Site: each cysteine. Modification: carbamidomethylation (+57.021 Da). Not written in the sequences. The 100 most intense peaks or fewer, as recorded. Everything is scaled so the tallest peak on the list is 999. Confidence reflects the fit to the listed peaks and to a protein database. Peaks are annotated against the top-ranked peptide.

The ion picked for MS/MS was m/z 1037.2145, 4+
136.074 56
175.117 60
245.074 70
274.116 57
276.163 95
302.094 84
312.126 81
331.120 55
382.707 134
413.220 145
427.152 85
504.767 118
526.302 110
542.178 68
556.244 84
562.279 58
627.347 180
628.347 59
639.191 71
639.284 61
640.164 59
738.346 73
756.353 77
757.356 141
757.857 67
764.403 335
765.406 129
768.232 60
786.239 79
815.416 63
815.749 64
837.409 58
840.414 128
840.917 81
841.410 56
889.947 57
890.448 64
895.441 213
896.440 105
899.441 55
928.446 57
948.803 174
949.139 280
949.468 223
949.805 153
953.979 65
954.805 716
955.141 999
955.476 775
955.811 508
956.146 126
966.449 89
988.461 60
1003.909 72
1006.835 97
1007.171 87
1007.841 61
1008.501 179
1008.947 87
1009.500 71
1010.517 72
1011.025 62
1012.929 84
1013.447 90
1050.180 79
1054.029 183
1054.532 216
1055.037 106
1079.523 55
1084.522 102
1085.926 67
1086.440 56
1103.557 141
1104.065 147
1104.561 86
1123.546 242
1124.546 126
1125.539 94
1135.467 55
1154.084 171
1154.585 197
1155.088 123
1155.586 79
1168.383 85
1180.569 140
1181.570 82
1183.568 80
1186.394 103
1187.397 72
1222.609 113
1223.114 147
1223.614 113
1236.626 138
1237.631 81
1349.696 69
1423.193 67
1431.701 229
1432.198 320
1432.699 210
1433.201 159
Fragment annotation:
- 175.12: y1
- 276.16: y2
- 413.22: y3
- 526.30: y4
- 627.35: y5
- 764.40: y6
- 382.71: y6++
- 895.44: y7
- 1008.50: y8
- 504.77: y8++
- 1123.55: y9
- 562.28: y9++
- 1236.63: y10
- 1349.70: y11
- 840.41: y14++
- 889.95: y15++
- 953.98: y16++
- 1010.52: y17++
- 1054.03: y18++
- 1103.56: y19++
- 1154.08: y20++
- 1222.61: y21++
- 815.42: y21+++
- 1431.70: y25++
- 954.81: y25+++
- 1006.84: y27+++
- 640.16: b6
- 1423.19: y25-NH3++
- 312.13: b4-H3PO4
- 427.15: b5-H3PO4
- 542.18: b6-H3PO4
- 786.24: b8-H3PO4
- 1186.39: b12-H3PO4
- 1135.47: b22-H3PO4++
- 245.07: internal-DE
- 302.09: internal-DEG
- 331.12: internal-SQD
- 556.24: internal-PASYH
- 136.07: Y immonium
- 628.35: y5 M+1
- 765.41: y6 M+1
- 815.75: y21+++ M+1
- 840.92: y14++ M+1
- 841.41: y14++ M+2
- 890.45: y15++ M+1
- 896.44: y7 M+1
- 955.14: y25+++ M+1
- 955.48: y25+++ M+2
- 955.81: y25+++ M+3
- 1007.17: y27+++ M+1
- 1009.50: y8 M+1
- 1011.03: y17++ M+1
- 1054.53: y18++ M+1
- 1055.04: y18++ M+2
- 1104.07: y19++ M+1
- 1104.56: y19++ M+2
- 1124.55: y9 M+1
- 1125.54: y9 M+2
- 1154.59: y20++ M+1
- 1155.09: y20++ M+2
- 1155.59: y20++ M+3
- 1187.40: b12-H3PO4 M+1
- 1223.11: y21++ M+1
- 1223.61: y21++ M+2
- 1237.63: y10 M+1
- 1432.20: y25++ M+1
- 1432.70: y25++ M+2
- 1433.20: y25++ M+3
First choice: GGQS[+79.9663]DDDEDEGVPASYHTVSLQVSQDLLDLMHTLHTR [high, 98%]
PTMs: phosphorylation on S4
Monoisotopic mass: 4144.8321 Da
Precursor error: -0.8 ppm
Matched intensity: 77%
Cleavages seen: 22 of 36
Stretches of unproven order: G1-D6, D7-E10, G11-V12, P13-Y16, S24-D26

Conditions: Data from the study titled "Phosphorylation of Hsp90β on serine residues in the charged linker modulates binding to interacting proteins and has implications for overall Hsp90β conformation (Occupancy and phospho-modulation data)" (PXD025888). Origin (species): Homo sapiens. Hsp90β immunopurified, SDS-PAGE, trypsin/LysC digestion, SILAC heavy reference mixed 1:1; or miST digestion with TiO2 phosphopeptide enrichment. Orbitrap Fusion, nanoLC C18, PRM or DDA. Data acquired on Orbitrap Fusion.